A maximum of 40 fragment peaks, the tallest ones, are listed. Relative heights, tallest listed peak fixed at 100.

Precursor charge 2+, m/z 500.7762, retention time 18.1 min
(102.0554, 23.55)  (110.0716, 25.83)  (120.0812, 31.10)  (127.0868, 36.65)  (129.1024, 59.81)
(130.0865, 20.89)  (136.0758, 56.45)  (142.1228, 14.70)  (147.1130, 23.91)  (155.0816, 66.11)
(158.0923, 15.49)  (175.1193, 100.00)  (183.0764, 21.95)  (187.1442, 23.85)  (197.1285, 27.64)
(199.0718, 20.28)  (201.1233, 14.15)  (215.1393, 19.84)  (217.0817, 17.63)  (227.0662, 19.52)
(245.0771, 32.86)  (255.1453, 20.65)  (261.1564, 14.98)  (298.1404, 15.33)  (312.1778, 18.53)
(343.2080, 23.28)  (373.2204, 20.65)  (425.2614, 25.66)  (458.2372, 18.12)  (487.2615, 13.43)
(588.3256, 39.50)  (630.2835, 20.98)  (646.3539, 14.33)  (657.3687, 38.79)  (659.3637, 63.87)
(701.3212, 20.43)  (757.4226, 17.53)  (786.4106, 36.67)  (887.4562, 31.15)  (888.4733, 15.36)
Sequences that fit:
1. ITEGLNPTR	99%
Theoretical neutral mass: 999.5349 Da
Backbone bonds with an ion: 6 of 8
Species: Phaeodactylum tricornutum
Observed mass: 999.538 Da
Residues whose order the peaks leave open: G4-L5, P7-T8
Peak identities: 175.1193 y1+ | 373.2204 y3+ | 487.2615 y4+ | 657.3687 y6+ | 786.4106 y7+ | 887.4562 y8+ | 215.1393 b2+ | 158.0923 y1-NH3+ | 197.1285 b2-H2O+ | 187.1442 a2+ | 102.0554 imm E

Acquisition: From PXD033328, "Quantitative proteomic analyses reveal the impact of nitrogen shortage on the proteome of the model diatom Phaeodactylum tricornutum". Taxon: Phaeodactylum tricornutum. Conditions of this sample: strain: Pt1 CCMP2561; material: cells; time: 7 days. The peptides result from digestion with trypsin. Instrument = Q Exactive HF; fragmentation = HCD.